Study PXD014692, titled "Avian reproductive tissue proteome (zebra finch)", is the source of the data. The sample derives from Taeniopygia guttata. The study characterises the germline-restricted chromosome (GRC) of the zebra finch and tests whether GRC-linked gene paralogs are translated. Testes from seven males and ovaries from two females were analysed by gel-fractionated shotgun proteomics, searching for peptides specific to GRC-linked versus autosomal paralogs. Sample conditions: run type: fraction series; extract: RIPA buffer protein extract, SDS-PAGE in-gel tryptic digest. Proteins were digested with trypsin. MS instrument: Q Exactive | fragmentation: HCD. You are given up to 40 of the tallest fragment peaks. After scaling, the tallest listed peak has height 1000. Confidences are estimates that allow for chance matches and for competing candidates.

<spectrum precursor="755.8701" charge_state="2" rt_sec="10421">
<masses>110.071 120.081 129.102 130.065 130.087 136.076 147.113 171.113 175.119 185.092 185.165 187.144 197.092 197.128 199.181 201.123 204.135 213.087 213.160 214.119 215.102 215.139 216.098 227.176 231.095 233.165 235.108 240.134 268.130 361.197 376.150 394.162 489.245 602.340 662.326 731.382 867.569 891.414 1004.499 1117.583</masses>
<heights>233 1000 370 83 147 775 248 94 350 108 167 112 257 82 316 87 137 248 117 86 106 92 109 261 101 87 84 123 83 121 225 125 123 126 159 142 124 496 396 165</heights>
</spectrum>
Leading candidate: ETYLLC[+57.0215]ELQWR
ID confidence: 99%
PTMs: carbamidomethylation on C6
Monoisotopic mass: 1509.7286 Da
Error: -2.0 ppm
Intensity explained: 40%
Bonds covered: 8 of 10
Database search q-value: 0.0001
Organism: Taeniopygia guttata
Observed mass: 1509.726 Da
Order not fixed by the main ion series: E1-T2, L8-Q9
Fragment annotation: 136.076 Y immonium, 175.119 y1, 213.087 b2-H2O, 231.095 b2, 361.197 y2, 376.150 b3-H2O, 394.162 b3, 602.340 y4, 731.382 y5, 891.414 y6, 1004.499 y7, 1117.583 y8